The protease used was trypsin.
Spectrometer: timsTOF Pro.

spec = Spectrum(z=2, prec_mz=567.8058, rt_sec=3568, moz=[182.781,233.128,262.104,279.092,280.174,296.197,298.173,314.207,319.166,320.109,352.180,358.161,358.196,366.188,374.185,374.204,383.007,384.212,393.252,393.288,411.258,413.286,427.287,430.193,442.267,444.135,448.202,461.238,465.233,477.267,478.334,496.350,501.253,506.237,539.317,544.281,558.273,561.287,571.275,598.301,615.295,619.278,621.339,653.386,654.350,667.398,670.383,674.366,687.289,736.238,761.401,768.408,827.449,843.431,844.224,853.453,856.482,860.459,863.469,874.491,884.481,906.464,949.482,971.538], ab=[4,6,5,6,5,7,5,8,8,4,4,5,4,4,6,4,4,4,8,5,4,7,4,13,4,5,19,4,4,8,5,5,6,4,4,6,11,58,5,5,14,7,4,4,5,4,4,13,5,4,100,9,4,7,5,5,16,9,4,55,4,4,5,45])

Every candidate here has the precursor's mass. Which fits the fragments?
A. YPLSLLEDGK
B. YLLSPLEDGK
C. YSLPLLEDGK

The answer is YPLSLLEDGK, option A.

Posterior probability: 0.99
Fragment annotation: 233.128: a2, 296.197: internal-LSL-18, 298.173: internal-PLS, 314.207: internal-LSL, 358.161: internal-LED, 374.204: b3, 411.258: internal-PLSL, 427.287: internal-LSLL, 430.193: y4-18, 448.202: y4, 461.238: b4, 477.267: y9-18(2+), 561.287: y5, 653.386: internal-PLSLLE, 674.366: y6, 761.401: y7, 856.482: y8-18, 874.491: y8, 971.538: y9